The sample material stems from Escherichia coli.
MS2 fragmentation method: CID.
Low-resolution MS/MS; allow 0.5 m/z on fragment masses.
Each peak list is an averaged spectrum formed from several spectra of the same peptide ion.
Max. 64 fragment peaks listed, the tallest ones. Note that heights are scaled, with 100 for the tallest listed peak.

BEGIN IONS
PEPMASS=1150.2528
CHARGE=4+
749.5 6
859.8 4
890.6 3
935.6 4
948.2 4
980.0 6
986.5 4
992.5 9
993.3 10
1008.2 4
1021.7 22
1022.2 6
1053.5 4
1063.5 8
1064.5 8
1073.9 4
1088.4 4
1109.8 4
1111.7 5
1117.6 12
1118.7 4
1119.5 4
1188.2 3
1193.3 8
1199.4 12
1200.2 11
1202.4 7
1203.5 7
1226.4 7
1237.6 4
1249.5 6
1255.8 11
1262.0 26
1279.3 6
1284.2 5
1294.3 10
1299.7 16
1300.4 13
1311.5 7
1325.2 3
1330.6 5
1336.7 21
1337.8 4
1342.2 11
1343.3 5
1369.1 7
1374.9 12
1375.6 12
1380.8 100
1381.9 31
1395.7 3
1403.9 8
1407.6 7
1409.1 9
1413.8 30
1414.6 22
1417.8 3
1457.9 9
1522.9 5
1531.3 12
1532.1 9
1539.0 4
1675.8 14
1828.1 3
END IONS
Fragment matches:
749.5,y6
948.2,y16++
992.5,y8
1063.5,y9
1117.6,y29+++ or b10-NH3
1199.4,y31+++
1249.5,b11
1299.7,y33+++
1380.8,y35+++
1403.9,y23++
1409.1,b37+++
1413.8,y36+++
1531.3,y26++
Rank 1: GGNMVDQDWMDSSNPGTWTDESRHPDTQLNYANEFDLNIK
How sure: 0.90
Next best: none close
Modified residues: none; Molecular formula: C195H285N55O71S2; Calculated mass: 4596.9823 Da; Share of listed intensity explained: 36%